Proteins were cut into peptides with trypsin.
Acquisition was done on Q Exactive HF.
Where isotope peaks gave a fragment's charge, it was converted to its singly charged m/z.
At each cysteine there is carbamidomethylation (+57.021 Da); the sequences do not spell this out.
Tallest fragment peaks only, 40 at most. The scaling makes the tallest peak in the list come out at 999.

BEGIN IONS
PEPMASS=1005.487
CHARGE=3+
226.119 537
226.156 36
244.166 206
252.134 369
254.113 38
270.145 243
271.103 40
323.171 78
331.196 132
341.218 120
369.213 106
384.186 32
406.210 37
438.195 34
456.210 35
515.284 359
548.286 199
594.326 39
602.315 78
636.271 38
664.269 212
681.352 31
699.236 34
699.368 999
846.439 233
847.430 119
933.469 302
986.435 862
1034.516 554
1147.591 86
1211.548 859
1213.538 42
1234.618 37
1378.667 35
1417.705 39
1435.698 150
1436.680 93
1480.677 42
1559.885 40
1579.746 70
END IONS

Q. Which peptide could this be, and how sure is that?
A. (pyro)-QATNEHPPQPQPTAVGGSSLTSFPSPSSPK [very strong]

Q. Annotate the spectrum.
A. y2 (244.166); y3 (331.196); y5 (515.284); y6 (602.315); y7 (699.368); y8 (846.439); y9 (933.469); y10 (1034.516); y11 (1147.591); y12 (1234.618); y14 (1378.667); y15 (1435.698); b6 (664.269); b9 (986.435); b11 (1211.548); b14 (1480.677); b15 (1579.746); y2-H2O (226.156); y7-H2O (681.352); y15-H2O (1417.705); a6 (636.271); PQ internal (226.119); PTA-H2O internal (252.134); PTA internal (270.145); PPQ internal (323.171); PTAV internal (369.213); PSPSS internal (456.210); PPQPQ internal (548.286); PQPTAV internal (594.326)

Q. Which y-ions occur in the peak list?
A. y2, y3, y5, y6, y7, y8, y9, y10, y11, y12, y14 and y15.

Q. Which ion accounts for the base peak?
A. The ion y7 accounts for m/z 699.368: the last 7 residues (PSPSSPK), charge 1+.

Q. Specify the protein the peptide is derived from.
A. Epoxide hydrolase N-terminal domain-containing protein (SMACR_06535, A0A8S8ZZL2), residues 521 to 550.

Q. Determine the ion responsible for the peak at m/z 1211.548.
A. At m/z 1211.548: b11, corresponding to the first 11 residues (QATNEHPPQPQ), charge 1+.